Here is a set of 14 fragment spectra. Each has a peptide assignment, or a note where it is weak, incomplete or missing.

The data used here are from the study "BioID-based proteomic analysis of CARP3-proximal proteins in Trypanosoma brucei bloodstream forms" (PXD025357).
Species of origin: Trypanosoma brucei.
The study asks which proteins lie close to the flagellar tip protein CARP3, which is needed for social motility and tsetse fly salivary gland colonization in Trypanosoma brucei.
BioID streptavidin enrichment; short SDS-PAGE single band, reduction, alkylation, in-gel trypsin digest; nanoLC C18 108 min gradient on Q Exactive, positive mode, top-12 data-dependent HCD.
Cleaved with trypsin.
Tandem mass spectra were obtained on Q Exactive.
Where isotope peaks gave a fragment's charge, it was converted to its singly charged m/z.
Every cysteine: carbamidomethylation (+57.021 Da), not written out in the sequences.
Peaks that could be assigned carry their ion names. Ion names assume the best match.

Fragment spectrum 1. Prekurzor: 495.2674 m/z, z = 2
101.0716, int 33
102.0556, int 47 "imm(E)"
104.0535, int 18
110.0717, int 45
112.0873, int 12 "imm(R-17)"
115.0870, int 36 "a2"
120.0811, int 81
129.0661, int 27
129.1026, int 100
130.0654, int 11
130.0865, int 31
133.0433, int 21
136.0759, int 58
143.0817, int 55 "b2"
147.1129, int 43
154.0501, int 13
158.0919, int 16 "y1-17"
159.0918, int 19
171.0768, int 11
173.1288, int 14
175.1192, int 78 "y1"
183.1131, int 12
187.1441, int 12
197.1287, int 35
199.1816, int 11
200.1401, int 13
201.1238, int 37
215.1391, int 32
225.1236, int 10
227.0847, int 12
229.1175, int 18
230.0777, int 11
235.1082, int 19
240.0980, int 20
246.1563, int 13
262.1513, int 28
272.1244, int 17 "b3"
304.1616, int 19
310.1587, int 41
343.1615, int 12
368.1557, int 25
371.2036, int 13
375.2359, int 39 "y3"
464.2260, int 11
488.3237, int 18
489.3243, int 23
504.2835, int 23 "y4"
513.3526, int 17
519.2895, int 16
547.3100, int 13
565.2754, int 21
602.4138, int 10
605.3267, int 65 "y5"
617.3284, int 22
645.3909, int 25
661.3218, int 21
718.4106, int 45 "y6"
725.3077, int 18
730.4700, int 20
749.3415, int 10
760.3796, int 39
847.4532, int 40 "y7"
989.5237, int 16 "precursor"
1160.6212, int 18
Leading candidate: AAELTESLR (prob. 95%)
Modifications: none | Error: +1.3 ppm | Residues the ladder does not order: S7-L8

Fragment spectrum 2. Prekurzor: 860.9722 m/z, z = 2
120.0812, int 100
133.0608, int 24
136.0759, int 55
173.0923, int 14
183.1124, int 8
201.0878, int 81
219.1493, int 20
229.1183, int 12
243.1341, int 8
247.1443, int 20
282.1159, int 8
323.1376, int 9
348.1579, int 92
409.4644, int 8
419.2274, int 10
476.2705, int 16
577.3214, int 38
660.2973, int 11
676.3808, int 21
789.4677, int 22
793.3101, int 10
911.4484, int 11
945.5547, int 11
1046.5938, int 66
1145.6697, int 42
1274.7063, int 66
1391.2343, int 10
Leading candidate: unassigned

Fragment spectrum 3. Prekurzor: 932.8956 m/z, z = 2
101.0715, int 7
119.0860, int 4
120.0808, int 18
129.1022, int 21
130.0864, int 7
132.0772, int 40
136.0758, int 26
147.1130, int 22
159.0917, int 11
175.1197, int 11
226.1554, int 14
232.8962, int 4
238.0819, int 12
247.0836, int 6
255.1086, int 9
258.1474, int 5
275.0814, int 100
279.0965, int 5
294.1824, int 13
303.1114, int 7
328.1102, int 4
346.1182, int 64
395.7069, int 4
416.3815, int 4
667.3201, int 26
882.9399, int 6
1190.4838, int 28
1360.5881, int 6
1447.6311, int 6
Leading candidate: unidentified

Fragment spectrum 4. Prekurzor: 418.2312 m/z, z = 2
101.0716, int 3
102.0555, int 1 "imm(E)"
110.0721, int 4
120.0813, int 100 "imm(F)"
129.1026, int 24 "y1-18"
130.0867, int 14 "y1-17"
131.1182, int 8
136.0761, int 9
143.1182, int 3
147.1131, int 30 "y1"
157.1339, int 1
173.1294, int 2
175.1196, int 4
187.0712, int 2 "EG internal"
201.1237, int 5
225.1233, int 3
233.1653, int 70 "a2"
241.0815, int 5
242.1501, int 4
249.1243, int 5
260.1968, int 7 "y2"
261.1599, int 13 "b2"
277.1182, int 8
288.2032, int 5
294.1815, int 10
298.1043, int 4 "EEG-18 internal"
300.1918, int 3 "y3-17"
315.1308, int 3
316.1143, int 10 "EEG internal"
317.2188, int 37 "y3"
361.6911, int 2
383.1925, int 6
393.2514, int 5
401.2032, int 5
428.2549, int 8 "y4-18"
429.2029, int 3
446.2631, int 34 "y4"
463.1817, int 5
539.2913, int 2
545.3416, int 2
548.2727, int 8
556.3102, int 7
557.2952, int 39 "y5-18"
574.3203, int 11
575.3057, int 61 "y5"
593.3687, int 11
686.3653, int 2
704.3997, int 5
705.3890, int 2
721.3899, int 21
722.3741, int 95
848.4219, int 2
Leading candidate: FLEEGLK (prob. 85%) or LFEEGLK (prob. 5%)
Modifications: none | Error: -1.0 ppm | Residues the ladder does not order: F1-L2

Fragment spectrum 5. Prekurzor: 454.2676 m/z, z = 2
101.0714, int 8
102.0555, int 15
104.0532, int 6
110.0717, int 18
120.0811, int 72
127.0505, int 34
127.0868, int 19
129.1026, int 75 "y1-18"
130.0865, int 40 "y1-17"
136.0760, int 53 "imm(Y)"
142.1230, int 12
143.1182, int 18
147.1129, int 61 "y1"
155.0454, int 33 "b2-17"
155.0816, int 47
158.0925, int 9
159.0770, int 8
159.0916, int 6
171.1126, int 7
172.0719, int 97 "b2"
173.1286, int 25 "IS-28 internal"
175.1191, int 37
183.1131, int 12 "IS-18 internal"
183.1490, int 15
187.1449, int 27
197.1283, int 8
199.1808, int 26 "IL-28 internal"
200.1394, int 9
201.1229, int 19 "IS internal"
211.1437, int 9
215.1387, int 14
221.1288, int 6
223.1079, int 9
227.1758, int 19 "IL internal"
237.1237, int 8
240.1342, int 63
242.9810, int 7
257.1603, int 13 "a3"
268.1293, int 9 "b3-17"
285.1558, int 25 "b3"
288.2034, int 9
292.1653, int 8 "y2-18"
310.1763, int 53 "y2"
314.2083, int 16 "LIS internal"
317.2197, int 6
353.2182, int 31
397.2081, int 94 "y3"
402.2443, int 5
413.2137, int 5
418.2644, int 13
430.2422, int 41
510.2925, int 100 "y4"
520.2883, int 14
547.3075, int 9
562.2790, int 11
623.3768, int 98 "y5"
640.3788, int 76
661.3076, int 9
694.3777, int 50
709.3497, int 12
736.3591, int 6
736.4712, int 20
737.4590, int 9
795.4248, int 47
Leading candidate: GNILISYK (prob. 95%)
Modifications: none | Error: +3.5 ppm | Residues the ladder does not order: G1-N2

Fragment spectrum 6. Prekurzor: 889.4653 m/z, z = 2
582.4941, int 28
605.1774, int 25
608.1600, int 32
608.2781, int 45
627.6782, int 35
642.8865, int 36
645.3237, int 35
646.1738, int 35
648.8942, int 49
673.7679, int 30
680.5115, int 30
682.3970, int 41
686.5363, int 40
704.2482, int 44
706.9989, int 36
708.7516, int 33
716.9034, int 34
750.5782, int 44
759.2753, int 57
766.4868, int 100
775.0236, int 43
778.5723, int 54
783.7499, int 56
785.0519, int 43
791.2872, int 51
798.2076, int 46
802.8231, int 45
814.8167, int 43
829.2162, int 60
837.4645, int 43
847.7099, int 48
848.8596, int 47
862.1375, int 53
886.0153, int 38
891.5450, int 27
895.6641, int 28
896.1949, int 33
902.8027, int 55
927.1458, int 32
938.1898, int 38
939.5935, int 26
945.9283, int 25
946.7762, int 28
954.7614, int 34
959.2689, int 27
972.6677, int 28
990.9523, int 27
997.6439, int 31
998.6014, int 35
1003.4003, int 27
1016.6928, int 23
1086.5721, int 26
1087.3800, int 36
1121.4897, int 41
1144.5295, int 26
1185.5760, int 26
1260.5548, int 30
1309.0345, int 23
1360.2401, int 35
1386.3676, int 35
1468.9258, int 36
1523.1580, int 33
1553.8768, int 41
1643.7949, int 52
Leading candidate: no confident match

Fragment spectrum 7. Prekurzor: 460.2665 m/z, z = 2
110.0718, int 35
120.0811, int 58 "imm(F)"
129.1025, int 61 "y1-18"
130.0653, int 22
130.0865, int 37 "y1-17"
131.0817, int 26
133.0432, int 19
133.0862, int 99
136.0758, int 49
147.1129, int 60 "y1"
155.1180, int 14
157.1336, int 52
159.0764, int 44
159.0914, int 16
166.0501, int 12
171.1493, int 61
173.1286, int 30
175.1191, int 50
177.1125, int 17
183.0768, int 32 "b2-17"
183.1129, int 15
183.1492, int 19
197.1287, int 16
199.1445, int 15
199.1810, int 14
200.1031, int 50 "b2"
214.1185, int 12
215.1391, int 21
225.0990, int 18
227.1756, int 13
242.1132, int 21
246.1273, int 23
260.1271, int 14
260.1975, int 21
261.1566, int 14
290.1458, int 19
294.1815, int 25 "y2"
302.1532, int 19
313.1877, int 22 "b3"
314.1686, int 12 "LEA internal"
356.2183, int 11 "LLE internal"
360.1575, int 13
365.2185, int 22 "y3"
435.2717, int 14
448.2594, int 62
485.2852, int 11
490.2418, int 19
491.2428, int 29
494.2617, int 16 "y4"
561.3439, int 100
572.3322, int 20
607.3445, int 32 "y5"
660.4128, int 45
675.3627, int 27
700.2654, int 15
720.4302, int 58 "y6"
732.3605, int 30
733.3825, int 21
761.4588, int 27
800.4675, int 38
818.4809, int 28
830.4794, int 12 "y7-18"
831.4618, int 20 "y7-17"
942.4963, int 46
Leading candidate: AQLLEAFK (prob. 98%)
Modifications: none | Error: +1.1 ppm | Residues the ladder does not order: A1-Q2

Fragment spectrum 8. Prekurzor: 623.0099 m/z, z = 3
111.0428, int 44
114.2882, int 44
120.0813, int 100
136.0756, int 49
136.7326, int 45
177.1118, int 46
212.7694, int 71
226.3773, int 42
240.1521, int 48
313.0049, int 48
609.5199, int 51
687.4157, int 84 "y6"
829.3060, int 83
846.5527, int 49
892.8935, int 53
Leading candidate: NPQGVERNVSVVQATLR (prob. 45%) or anything else (prob. 55%)

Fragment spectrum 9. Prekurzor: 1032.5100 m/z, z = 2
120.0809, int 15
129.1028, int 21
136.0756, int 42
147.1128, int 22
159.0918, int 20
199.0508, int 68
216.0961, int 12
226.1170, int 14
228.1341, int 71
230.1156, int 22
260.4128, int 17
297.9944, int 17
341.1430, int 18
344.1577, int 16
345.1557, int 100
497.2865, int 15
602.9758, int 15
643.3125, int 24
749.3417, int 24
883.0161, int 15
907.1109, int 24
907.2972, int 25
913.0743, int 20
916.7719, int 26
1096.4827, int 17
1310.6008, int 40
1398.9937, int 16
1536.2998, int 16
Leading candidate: unassigned

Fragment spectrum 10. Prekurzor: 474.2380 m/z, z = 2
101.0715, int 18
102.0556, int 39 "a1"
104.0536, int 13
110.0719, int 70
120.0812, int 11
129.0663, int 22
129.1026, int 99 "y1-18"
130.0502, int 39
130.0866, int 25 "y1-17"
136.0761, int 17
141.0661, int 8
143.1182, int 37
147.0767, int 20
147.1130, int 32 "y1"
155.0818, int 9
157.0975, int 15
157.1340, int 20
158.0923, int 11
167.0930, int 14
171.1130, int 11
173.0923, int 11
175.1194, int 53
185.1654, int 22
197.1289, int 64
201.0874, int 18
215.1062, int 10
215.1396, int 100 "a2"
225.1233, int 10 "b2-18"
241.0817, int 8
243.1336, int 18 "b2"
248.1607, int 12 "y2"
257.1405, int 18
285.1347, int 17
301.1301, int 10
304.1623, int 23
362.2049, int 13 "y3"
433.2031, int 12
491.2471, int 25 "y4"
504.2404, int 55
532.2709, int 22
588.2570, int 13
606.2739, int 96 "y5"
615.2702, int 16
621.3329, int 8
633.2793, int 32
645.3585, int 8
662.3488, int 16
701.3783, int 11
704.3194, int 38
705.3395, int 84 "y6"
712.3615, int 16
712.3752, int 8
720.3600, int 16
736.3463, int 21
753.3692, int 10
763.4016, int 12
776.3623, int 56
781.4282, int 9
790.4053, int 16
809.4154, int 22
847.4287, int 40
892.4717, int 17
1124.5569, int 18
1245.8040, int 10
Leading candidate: EIVDENTK (prob. 98%)
Modifications: none | Error: +0.7 ppm | Residues the ladder does not order: E1-I2

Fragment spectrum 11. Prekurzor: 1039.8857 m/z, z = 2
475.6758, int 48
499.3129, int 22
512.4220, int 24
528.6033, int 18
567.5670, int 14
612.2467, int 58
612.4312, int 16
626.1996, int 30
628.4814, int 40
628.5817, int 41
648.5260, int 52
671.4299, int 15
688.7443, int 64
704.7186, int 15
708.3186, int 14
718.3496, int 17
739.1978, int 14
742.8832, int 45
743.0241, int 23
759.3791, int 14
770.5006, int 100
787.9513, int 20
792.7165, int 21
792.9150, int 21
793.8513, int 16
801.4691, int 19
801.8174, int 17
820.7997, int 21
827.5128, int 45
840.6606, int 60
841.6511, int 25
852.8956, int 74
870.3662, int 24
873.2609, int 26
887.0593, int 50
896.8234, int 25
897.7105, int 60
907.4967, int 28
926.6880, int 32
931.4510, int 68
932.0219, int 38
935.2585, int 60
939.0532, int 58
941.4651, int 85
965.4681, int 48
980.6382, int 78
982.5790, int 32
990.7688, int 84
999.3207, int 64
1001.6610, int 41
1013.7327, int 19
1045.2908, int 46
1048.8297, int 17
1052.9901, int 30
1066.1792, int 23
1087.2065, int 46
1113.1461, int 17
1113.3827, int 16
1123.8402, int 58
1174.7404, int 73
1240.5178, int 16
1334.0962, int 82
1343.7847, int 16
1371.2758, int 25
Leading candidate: no peptide assigned

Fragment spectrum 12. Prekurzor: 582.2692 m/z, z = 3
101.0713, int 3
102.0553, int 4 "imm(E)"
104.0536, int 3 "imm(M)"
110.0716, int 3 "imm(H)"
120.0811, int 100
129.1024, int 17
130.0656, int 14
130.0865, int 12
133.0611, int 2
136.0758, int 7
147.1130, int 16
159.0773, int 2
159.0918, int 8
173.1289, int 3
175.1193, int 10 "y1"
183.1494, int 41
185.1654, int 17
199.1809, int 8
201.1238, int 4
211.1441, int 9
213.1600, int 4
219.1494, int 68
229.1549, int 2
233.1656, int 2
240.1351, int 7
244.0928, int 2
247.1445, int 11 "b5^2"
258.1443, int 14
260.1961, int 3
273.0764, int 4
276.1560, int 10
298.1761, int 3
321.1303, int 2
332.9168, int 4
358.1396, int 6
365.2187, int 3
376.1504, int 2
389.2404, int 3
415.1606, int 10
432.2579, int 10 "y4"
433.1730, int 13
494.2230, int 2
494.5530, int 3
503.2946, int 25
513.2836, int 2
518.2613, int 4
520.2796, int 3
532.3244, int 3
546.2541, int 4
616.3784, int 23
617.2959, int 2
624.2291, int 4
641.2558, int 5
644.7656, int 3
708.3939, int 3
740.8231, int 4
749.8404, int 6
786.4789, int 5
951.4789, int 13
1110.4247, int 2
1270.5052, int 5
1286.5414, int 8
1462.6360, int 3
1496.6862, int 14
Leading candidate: AVGKHSMDENEDGISR (prob. 40%) or KENDNSGSRNHNSASK (prob. 10%) or anything else (prob. 50%)

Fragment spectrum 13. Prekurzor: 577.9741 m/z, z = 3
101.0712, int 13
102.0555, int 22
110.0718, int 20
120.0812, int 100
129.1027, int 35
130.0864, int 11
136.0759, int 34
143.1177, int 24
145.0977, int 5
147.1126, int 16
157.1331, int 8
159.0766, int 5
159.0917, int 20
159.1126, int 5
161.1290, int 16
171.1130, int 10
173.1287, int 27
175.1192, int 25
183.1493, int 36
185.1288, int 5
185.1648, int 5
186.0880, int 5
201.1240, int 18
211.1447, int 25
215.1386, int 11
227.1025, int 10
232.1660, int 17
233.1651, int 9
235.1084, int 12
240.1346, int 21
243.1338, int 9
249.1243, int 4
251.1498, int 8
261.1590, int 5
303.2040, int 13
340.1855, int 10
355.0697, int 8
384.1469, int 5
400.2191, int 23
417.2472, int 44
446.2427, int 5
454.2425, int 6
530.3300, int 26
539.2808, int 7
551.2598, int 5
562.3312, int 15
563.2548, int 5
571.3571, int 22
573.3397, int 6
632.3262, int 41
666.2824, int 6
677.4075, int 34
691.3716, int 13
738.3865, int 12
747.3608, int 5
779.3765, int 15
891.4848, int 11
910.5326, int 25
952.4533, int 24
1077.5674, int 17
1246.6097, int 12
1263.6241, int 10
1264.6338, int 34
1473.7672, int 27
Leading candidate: unassigned

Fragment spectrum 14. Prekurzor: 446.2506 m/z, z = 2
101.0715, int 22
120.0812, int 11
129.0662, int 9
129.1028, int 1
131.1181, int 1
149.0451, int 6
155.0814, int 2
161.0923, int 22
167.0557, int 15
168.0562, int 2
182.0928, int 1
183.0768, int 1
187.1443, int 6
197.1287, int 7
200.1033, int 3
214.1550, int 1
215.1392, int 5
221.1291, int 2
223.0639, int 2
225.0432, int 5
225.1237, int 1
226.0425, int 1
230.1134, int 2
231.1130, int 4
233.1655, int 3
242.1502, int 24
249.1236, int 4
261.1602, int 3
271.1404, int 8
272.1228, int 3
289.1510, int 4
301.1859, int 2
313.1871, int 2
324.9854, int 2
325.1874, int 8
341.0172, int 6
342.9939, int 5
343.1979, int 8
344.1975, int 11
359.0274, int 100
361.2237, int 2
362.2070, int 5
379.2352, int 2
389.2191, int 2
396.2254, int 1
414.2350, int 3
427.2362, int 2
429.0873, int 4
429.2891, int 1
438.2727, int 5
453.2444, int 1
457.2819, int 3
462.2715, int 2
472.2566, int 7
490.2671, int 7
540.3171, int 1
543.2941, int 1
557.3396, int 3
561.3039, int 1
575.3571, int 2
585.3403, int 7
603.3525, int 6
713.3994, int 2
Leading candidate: not identified